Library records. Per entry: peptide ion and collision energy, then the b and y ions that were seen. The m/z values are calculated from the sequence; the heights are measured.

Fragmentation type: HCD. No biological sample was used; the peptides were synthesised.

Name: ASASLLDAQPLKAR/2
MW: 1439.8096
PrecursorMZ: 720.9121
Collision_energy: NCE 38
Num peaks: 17
159.076 300 b2
175.119 819 y1
230.114 90 b3
246.156 170 y2
317.146 180 b4
374.251 90 y3
430.230 50 b5
487.335 60 y4
506.301 60 y9^2
543.314 40 b6
584.388 839 y5
658.341 40 b7
783.484 869 y7
898.510 999 y8
1011.595 829 y9
1124.679 240 y10
1211.711 120 y11

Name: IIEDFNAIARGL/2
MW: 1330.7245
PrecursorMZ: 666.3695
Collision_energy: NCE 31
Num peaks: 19
189.123 20 y2
227.175 420 b2
345.224 80 y3
356.218 50 b3
416.262 230 y4
431.251 10 y8^2
471.245 70 b4
529.346 180 y5
572.311 10 b10^2
600.383 170 y6
600.822 10 b11^2
609.828 30 y11^2
618.313 10 b5
714.426 280 y7
803.393 30 b7
861.494 270 y8
976.521 350 y9
1105.564 999 y10
1218.648 80 y11

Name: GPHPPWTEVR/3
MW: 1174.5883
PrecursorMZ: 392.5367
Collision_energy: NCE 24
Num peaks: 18
155.081 30 b2
175.119 90 y1
243.627 20 b5^2
252.642 80 y4^2
274.187 440 y2
292.140 250 b3
336.666 200 b6^2
387.190 30 b7^2
389.193 120 b4
394.208 10 y6^2
403.230 480 y3
442.735 60 y7^2
486.246 190 b5
504.278 999 y4
511.264 10 y8^2
672.325 160 b6
690.357 80 y5
773.373 20 b7

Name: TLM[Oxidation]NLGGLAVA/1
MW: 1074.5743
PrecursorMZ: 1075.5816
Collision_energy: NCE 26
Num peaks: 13
215.139 10 b2
362.174 100 b3
476.217 340 b4
487.287 20 y6
589.301 869 b5
600.372 80 y7
646.323 210 b6
703.344 320 b7
714.414 80 y8
816.428 659 b8
861.450 60 y9
887.466 999 b9
986.534 599 b10